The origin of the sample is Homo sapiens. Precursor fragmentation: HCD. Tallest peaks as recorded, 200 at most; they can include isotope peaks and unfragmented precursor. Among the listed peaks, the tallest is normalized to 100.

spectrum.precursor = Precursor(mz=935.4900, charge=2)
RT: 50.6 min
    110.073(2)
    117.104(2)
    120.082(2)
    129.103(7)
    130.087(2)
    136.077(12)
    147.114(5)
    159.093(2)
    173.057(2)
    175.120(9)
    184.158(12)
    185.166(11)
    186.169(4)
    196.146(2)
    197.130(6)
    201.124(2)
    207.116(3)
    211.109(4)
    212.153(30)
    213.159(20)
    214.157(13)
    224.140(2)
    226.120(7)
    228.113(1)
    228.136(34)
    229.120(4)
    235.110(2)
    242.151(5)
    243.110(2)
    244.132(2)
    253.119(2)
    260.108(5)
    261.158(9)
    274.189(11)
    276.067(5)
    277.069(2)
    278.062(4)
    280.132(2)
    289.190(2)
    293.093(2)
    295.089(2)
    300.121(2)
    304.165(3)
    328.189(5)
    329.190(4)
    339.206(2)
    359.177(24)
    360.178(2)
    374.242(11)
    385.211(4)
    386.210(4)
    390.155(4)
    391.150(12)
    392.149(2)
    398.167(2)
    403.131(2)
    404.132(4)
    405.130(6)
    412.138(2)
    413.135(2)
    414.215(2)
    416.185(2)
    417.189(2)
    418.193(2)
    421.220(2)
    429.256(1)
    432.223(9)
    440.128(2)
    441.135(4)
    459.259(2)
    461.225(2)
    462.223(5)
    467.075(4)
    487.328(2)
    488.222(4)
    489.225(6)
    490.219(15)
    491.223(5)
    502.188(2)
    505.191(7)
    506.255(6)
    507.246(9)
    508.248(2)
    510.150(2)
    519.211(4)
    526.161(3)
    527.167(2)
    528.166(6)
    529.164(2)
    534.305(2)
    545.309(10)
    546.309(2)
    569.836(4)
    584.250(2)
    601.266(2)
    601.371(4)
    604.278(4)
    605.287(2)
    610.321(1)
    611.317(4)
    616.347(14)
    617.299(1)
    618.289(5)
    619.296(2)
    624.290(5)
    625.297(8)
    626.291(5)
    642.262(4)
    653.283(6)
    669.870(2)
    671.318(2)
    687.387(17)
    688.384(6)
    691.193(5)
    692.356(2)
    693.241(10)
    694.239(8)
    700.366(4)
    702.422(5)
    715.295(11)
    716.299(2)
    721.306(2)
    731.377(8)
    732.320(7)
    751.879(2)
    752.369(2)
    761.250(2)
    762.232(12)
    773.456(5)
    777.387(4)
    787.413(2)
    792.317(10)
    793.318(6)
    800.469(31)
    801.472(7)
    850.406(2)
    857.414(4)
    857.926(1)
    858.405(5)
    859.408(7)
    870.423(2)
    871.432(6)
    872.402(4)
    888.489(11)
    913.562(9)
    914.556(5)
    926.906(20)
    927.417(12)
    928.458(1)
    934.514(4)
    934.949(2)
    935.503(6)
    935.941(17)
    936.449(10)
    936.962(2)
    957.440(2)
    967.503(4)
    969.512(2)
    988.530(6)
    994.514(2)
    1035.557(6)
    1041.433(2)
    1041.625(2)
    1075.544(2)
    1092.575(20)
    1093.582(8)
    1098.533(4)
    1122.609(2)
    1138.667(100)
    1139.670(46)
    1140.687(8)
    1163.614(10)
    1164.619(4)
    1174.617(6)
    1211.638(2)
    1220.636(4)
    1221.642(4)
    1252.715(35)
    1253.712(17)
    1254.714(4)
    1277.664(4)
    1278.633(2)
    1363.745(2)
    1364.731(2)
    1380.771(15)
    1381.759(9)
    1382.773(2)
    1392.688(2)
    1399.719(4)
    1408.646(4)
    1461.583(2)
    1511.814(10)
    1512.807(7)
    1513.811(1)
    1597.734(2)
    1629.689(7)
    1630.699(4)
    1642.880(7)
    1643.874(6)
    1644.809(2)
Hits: {"VQMMQNPQILAALQER": 0.99}
Molecular formula: C79H136N24O24S2
Calculated mass: 1868.9601 Da
Error: +2.9 ppm
Explained intensity: 43%
Protein: Nucleosome assembly protein 1-like 1 (NAP1L1, P55209)
Measured neutral mass: 1868.965 Da
Order not shown by the fragments: V1-Q2
Labelled peaks:
- 175.120: y1
- 211.109: b2-NH3
- 214.157: int QI-CO
- 226.120: int PQ
- 228.136: b2
- 242.151: int QI
- 243.110: int QN
- 260.108: int QM
- 304.165: y2
- 339.206: int PQI
- 359.177: b3
- 360.178: b3 M+1
- 391.150: int QMM
- 392.149: int QMM M+1
- 414.215: y3-H2O
- 432.223: y3
- 462.223: a4
- 490.219: b4
- 491.223: b4 M+1
- 505.191: int MMQN
- 519.211: int QMMQ
- 545.309: y4
- 546.309: y4 M+1
- 569.836: y10++
- 616.347: y5
- 618.289: b5
- 619.296: b5 M+1
- 687.387: y6
- 688.384: y6 M+1
- 715.295: b6-NH3
- 716.299: b6-NH3 M+1
- 732.320: b6
- 800.469: y7
- 801.472: y7 M+1
- 913.562: y8
- 957.440: b8
- 1041.625: y9
- 1138.667: y10
- 1139.670: y10 M+1
- 1252.715: y11
- 1253.712: y11 M+1
- 1254.714: y11 M+2
- 1363.745: y12-NH3
- 1380.771: y12
- 1511.814: y13
- 1512.807: y13 M+1
- 1513.811: y13 M+2